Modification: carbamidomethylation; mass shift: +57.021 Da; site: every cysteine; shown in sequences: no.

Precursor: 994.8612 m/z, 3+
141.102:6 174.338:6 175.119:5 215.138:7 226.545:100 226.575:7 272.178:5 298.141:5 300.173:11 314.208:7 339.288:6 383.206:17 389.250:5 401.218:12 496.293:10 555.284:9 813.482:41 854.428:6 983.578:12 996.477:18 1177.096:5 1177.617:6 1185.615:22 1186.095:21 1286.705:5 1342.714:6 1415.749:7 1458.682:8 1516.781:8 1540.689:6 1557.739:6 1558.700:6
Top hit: LWTLVPAEEKEGLTESSEAVPVIDTLR
Confidence: 0.90
Close rivals: n/a
Modifications: none
Chemical formula: C133H216N32O45
Monoisotopic mass: 2981.5597 Da
Mass error: +0.7 ppm
Matched intensity: 46%
Bonds covered: 10 of 26
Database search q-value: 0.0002
Protein match: Large ribosomal subunit protein uL15/eL18 domain-containing protein (FOMPIDRAFT_1026549, S8DIL0)
Residues: 78-104
Order taken from the database: L1-W2, L4-V5, P6-L13, S16-E18, A19-V20, P21-D24, T25-L26
Peaks accounted for: 175.119: y1, 215.138: TL internal, 272.178: a2, 298.141: PAE internal, 300.173: b2, 314.208: TLV internal, 383.206: b3-H2O, 389.250: y3, 401.218: b3, 496.293: b4-H2O, 813.482: y7, 983.578: y9, 1177.096: y22-NH3++, 1185.615: y22++, 1286.705: y12, 1415.749: y13, 1516.781: y14

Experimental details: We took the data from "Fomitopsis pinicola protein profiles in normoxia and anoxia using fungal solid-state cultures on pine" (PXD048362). Organism: Fomitopsis pinicola. Protease for the digest: trypsin. The instrument used was Orbitrap Exploris 480.